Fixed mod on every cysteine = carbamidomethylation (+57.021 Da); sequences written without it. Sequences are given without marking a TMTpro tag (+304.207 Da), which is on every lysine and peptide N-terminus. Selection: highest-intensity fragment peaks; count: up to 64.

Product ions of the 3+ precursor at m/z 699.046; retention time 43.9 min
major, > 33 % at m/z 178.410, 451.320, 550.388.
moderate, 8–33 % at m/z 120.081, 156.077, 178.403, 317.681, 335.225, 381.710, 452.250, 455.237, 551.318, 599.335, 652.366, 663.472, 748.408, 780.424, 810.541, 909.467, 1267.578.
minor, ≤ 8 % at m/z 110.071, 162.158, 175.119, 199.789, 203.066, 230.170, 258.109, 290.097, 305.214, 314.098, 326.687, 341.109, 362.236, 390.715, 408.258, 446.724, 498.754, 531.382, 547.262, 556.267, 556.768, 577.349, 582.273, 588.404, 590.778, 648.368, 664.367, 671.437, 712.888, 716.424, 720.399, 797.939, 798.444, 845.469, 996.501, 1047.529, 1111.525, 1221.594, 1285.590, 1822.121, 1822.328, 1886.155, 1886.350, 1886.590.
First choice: M(+15.99)VTQESDSSFLVK
ID confidence: 0.99
Not ruled out: none in contention
Molecular formula: C79[13C]14H153N17[15N]4O30S; Protein match: Adipose-secreted signaling protein (ADISSP, Q9GZN8); Taxon: Homo sapiens; Neutral mass: 2094.116 Da
Ions assigned:
y1 451.320
y2 550.388
y3 663.472
y4 810.541
b1 452.250
b2 551.318
b3 652.366
b4 780.424
b5 909.467
b6 996.501
b7 1111.525
b9 1285.590
b4-CH4SO 716.424
b5-CH4SO 845.469
b7-CH4SO 1047.529
b9-CH4SO 1221.594
b9-H2O 1267.578
SD internal 203.066
QE internal 258.109
SDS internal 290.097
Imm-F 120.081
intact tag 305.214

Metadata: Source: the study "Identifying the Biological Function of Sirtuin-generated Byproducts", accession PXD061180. Sample species: Homo sapiens. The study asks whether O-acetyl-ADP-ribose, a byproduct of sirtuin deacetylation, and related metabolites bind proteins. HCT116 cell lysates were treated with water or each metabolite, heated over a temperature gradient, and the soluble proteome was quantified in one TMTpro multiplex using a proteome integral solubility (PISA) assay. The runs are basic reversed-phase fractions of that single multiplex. For digestion, trypsin was used. Measured on Orbitrap Fusion Lumos (HCD).